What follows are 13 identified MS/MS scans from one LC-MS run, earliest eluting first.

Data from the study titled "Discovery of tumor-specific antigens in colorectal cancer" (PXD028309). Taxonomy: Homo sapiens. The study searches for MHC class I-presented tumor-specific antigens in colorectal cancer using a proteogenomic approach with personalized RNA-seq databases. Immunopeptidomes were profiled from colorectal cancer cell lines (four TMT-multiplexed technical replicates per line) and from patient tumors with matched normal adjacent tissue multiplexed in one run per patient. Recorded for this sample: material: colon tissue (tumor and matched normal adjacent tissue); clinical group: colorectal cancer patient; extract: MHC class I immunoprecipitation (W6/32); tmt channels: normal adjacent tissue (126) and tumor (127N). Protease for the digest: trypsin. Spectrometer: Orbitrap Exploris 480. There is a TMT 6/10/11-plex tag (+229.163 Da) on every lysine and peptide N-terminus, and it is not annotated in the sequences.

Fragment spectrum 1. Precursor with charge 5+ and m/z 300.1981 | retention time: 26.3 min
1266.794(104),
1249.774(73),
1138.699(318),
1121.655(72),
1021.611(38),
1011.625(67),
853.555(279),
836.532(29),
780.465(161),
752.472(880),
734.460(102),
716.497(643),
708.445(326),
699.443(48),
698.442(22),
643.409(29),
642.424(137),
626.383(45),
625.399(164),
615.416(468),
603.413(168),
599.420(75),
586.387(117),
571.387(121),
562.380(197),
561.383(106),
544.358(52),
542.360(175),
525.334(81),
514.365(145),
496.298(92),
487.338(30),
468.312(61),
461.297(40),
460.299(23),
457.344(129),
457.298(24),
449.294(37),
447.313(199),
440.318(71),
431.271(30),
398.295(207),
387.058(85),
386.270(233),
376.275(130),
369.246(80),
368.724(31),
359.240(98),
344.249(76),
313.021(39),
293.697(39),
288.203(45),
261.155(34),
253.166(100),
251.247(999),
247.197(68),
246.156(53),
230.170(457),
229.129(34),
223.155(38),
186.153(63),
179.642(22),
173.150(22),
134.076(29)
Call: RVGTHIRAK picked at isotope +1, firm
Peak annotations: 376.28 (y1), 447.31 (y2), 603.41 (y3), 716.50 (y4), 853.56 (y5), 1011.63 (y7), 386.27 (b1), 542.36 (b3), 643.41 (b4), 780.47 (b5), 525.33 (b7++), 586.39 (y3-NH3), 293.70 (y3-NH3++), 836.53 (y5-NH3), 468.31 (b2-NH3), 625.40 (b4-H2O), 626.38 (b4-NH3), 457.34 (a2), 514.37 (a3), 615.42 (a4), 752.47 (a5), 230.17 (cleaved tag)

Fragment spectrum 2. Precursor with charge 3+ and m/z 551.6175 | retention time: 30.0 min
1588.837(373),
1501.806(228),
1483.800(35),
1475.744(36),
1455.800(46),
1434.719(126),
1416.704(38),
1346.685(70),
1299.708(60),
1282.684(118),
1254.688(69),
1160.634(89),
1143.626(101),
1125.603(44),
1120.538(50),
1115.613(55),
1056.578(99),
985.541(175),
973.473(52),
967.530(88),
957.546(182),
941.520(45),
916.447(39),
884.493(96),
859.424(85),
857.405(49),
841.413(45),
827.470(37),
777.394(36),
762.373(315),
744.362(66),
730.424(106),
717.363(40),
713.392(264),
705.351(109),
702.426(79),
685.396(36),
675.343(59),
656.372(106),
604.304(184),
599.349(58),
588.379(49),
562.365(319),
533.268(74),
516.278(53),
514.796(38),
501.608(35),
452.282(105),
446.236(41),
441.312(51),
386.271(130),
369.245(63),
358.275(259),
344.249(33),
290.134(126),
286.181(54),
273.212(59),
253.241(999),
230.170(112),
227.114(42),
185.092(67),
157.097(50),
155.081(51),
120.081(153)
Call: RM[Oxidation]FGGPGTASRPSS, firm
Peak annotations: 290.13 (y3), 446.24 (y4), 533.27 (y5), 604.30 (y6), 705.35 (y7), 762.37 (y8), 859.42 (y9), 916.45 (y10), 973.47 (y11), 1120.54 (y12), 386.27 (b1), 744.36 (y8-H2O), 841.41 (y9-H2O), 516.28 (b2-NH3), 730.42 (b5-CH4SO), 777.39 (b5-NH3), 827.47 (b6-CH4SO), 884.49 (b7-CH4SO), 985.54 (b8-CH4SO), 1056.58 (b9-CH4SO), 1299.71 (b11-CH4SO), 1346.69 (b11-NH3), 1483.80 (b13-CH4SO), 358.28 (a1), 120.08 (Imm-F), 230.17 (cleaved tag)

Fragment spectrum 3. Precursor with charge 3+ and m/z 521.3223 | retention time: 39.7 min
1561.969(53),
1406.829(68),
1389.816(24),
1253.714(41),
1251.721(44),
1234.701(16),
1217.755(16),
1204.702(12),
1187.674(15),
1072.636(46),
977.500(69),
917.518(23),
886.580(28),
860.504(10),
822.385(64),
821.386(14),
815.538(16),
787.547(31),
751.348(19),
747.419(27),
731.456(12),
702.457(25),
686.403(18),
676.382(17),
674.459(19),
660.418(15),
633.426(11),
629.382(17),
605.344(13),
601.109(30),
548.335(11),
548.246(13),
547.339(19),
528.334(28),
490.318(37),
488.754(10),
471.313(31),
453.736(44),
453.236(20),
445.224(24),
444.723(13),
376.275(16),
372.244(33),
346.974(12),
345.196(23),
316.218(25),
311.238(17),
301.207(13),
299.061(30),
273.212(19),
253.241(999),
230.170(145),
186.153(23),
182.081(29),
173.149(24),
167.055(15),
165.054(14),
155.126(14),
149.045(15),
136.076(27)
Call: DKIAADNK, good
Peak annotations: 376.28 (y1), 490.32 (y2), 605.34 (y3), 676.38 (y4), 747.42 (y5), 860.50 (y6), 1217.76 (y7), 345.20 (b1), 702.46 (b2), 815.54 (b3), 886.58 (b4), 1072.64 (b6), 674.46 (a2), 787.55 (a3), 230.17 (cleaved tag)

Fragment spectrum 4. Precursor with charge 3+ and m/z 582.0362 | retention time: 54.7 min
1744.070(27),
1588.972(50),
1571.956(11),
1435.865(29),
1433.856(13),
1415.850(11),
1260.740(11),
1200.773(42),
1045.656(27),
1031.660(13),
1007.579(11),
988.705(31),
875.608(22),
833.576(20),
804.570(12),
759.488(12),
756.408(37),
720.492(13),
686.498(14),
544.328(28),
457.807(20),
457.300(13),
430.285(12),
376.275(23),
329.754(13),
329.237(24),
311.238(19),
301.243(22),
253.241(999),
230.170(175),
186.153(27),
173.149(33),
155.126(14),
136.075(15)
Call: VTNPDIAAKK, good
Peak annotations: 376.28 (y1), 804.57 (y3), 875.61 (y4), 1200.77 (y7), 1415.85 (y9), 329.24 (b1), 430.29 (b2), 544.33 (b3), 756.41 (b5), 301.24 (a1), 230.17 (cleaved tag)

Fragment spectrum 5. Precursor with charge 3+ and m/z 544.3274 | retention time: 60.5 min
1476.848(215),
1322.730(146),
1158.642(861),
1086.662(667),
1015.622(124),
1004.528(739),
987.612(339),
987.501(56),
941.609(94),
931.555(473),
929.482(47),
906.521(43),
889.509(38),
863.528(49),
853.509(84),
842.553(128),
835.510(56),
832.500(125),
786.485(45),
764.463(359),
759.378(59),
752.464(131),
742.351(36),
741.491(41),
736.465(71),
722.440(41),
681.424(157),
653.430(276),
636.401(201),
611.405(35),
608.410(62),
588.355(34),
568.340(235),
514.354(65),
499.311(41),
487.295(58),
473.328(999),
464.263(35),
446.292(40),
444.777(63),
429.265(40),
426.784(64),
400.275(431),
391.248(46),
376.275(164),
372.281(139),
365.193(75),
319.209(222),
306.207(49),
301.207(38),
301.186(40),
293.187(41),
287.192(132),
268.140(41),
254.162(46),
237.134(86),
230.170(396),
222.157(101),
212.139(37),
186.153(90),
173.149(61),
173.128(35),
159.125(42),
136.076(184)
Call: GLPRQVYDPK, firm
Peak annotations: 376.28 (y1), 473.33 (y2), 588.36 (y3), 287.19 (b1), 400.28 (b2), 653.43 (b4), 391.25 (b5++), 1158.64 (b8), 636.40 (b4-NH3), 764.46 (b5-NH3), 863.53 (b6-NH3), 372.28 (a2), 759.38 (internal PRQVYD), 136.08 (Imm-Y), 230.17 (cleaved tag)

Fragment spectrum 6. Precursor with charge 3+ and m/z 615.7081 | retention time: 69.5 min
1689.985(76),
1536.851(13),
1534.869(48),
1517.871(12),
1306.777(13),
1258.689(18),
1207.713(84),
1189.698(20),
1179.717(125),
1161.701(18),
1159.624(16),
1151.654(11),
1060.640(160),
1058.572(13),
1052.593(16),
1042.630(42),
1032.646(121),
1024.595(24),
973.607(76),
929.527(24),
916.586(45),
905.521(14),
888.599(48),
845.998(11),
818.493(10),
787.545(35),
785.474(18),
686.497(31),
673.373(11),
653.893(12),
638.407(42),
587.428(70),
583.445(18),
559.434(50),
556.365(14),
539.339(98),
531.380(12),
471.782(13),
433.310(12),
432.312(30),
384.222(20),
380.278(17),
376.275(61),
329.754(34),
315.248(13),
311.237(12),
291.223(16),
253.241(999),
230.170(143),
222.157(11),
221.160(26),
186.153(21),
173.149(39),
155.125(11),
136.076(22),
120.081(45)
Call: KVTEGSFVYK, firm
Peak annotations: 376.28 (y1), 539.34 (y2), 638.41 (y3), 785.47 (y4), 929.53 (y6), 1058.57 (y7), 1159.62 (y8), 1258.69 (y9), 587.43 (b1), 686.50 (b2), 787.55 (b3), 916.59 (b4), 973.61 (b5), 1060.64 (b6), 1207.71 (b7), 1306.78 (b8), 653.89 (b8++), 1042.63 (b6-H2O), 1189.70 (b7-H2O), 559.43 (a1), 1032.65 (a6), 1179.72 (a7), 120.08 (Imm-F), 136.08 (Imm-Y), 230.17 (cleaved tag)

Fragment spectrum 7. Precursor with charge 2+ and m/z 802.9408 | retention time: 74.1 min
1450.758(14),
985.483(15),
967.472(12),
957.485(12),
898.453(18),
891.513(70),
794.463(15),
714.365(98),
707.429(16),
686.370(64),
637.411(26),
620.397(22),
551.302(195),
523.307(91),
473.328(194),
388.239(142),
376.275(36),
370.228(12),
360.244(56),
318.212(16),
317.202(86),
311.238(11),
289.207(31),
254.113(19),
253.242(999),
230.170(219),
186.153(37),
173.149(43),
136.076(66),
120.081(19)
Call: SAYYPSSFPK, firm
Peak annotations: 376.28 (y1), 473.33 (y2), 620.40 (y3), 707.43 (y4), 794.46 (y5), 891.51 (y6), 317.20 (b1), 388.24 (b2), 551.30 (b3), 714.37 (b4), 898.45 (b6), 985.48 (b7), 370.23 (b2-H2O), 967.47 (b7-H2O), 289.21 (a1), 360.24 (a2), 523.31 (a3), 686.37 (a4), 957.49 (a7), 120.08 (Imm-F), 136.08 (Imm-Y), 230.17 (cleaved tag)

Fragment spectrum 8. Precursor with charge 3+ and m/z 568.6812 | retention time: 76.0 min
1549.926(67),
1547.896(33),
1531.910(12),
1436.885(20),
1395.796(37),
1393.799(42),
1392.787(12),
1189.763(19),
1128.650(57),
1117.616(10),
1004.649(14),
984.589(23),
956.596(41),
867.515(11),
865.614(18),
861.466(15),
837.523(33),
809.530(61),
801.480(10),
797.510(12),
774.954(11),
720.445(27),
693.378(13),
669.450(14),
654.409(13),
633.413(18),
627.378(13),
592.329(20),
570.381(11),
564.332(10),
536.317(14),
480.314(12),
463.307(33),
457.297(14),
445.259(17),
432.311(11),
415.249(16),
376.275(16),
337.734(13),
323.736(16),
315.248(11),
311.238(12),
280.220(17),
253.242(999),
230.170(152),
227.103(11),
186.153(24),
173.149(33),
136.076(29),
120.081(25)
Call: KSYFSGLSK, firm
Peak annotations: 376.28 (y1), 463.31 (y2), 633.41 (y4), 720.45 (y5), 867.52 (y6), 1117.62 (y8), 337.73 (b2++), 837.52 (b3), 984.59 (b4), 536.32 (b5++), 1128.65 (b6), 809.53 (a3), 956.60 (a4), 120.08 (Imm-F), 136.08 (Imm-Y), 230.17 (cleaved tag)

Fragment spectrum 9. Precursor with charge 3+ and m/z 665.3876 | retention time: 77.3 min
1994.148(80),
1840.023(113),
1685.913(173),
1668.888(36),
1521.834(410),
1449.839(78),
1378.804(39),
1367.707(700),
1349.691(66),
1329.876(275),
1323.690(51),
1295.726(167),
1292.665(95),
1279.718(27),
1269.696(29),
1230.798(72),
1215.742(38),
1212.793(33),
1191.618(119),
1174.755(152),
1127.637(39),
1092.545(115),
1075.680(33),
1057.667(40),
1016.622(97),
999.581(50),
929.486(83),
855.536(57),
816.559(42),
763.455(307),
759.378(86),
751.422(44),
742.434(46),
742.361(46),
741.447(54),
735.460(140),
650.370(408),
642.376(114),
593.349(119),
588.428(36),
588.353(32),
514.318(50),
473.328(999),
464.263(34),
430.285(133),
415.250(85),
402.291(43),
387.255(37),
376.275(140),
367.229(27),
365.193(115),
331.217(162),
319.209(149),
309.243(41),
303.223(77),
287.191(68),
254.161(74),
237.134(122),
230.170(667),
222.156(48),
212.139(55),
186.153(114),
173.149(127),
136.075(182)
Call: TVYGLPRQVYDPK, firm
Peak annotations: 376.28 (y1), 473.33 (y2), 588.35 (y3), 751.42 (y4), 331.22 (b1), 430.29 (b2), 593.35 (b3), 650.37 (b4), 763.46 (b5), 1521.83 (b11), 999.58 (b7-NH3), 1127.64 (b8-NH3), 303.22 (a1), 402.29 (a2), 735.46 (a5), 1994.15 (parent), 759.38 (internal PRQVYD), 136.08 (Imm-Y), 230.17 (cleaved tag)

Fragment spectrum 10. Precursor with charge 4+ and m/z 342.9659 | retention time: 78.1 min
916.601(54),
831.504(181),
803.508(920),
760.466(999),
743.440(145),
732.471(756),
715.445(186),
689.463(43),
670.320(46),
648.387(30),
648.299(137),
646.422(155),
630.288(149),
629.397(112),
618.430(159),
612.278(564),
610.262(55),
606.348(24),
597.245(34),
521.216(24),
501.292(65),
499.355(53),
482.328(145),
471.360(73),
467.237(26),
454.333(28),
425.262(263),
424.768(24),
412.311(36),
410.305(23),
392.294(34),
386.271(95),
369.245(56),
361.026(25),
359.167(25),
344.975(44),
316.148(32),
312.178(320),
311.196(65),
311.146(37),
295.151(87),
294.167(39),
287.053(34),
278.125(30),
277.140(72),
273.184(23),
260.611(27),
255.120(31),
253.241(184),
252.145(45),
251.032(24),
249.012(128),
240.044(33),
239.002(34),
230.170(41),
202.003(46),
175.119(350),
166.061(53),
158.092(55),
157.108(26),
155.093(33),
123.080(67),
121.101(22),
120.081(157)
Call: RLFNAIIHR, firm
Peak annotations: 175.12 (y1), 312.18 (y2), 425.26 (y3), 386.27 (b1), 499.36 (b2), 646.42 (b3), 760.47 (b4), 831.50 (b5), 157.11 (y1-H2O), 158.09 (y1-NH3), 294.17 (y2-H2O), 295.15 (y2-NH3), 482.33 (b2-NH3), 629.40 (b3-NH3), 743.44 (b4-NH3), 471.36 (a2), 618.43 (a3), 732.47 (a4), 803.51 (a5), 120.08 (Imm-F), 230.17 (cleaved tag)

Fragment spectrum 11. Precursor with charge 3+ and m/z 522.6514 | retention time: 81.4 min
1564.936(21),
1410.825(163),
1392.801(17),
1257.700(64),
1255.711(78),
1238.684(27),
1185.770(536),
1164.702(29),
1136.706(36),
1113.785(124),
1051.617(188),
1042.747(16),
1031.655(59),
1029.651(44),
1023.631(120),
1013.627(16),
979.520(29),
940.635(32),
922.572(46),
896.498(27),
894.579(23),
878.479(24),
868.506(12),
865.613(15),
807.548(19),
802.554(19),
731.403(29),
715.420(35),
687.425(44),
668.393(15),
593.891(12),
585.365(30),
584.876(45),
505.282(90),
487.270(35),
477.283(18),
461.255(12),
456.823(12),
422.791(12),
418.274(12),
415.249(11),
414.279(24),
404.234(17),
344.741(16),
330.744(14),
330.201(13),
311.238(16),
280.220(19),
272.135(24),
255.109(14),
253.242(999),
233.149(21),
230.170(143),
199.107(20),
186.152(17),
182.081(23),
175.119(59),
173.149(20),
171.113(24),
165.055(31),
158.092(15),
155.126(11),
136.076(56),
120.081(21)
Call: KTFSEILNR, good
Peak annotations: 175.12 (y1), 731.40 (y6), 878.48 (y7), 979.52 (y8), 344.74 (b2++), 418.27 (b3++), 922.57 (b4), 1051.62 (b5), 1164.70 (b6), 158.09 (y1-NH3), 272.14 (y2-NH3), 807.55 (a3), 894.58 (a4), 1136.71 (a6), 120.08 (Imm-F), 230.17 (cleaved tag)

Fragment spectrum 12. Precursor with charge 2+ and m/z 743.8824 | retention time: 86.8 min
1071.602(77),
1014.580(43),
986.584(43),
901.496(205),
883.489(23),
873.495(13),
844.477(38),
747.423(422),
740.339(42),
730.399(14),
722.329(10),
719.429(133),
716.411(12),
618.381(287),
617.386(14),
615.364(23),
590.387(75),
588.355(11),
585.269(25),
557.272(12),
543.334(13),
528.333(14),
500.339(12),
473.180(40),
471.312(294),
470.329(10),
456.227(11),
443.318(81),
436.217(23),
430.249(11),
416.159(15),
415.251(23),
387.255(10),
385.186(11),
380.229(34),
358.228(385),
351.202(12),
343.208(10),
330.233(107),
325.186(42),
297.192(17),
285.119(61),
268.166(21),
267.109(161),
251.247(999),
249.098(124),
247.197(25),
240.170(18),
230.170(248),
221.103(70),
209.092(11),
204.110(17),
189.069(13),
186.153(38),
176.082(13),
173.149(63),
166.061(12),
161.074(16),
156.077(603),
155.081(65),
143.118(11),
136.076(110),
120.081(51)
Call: QIFEPGLGMEH, firm
Peak annotations: 156.08 (y1), 285.12 (y2), 416.16 (y3), 473.18 (y4), 740.34 (y7), 358.23 (b1), 471.31 (b2), 618.38 (b3), 747.42 (b4), 844.48 (b5), 901.50 (b6), 1014.58 (b7), 1071.60 (b8), 267.11 (y2-H2O), 722.33 (y7-H2O), 730.40 (b4-NH3), 883.49 (b6-H2O), 330.23 (a1), 443.32 (a2), 590.39 (a3), 719.43 (a4), 986.58 (a7), 155.08 (internal PG), 161.07 (internal GM-CO), 189.07 (internal GM), 268.17 (internal PGL), 325.19 (internal PGLG), 456.23 (internal PGLGM), 585.27 (internal PGLGME), 120.08 (Imm-F), 230.17 (cleaved tag)

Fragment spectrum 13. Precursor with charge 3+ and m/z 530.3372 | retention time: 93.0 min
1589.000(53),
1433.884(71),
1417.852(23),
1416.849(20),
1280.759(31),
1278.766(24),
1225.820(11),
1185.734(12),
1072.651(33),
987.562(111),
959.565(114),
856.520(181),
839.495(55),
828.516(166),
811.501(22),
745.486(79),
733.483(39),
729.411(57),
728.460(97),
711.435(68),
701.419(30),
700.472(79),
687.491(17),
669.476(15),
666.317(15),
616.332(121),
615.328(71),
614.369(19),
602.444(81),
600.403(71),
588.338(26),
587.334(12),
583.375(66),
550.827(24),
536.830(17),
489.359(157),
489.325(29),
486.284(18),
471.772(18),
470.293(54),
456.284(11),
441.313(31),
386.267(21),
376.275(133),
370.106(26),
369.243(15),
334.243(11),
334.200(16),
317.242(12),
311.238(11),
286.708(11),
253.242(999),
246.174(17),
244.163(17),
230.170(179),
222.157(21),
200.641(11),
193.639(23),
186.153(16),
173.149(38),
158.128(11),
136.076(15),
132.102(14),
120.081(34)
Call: RTLQQMLLK, firm
Peak annotations: 376.28 (y1), 489.36 (y2), 602.44 (y3), 733.48 (y4), 193.64 (b1++), 244.16 (b2++), 600.40 (b3), 728.46 (b4), 856.52 (b5), 987.56 (b6), 550.83 (b7++), 470.29 (b2-NH3), 583.38 (b3-NH3), 711.44 (b4-NH3), 839.50 (b5-NH3), 959.57 (a6), 1589.00 (parent), 230.17 (cleaved tag)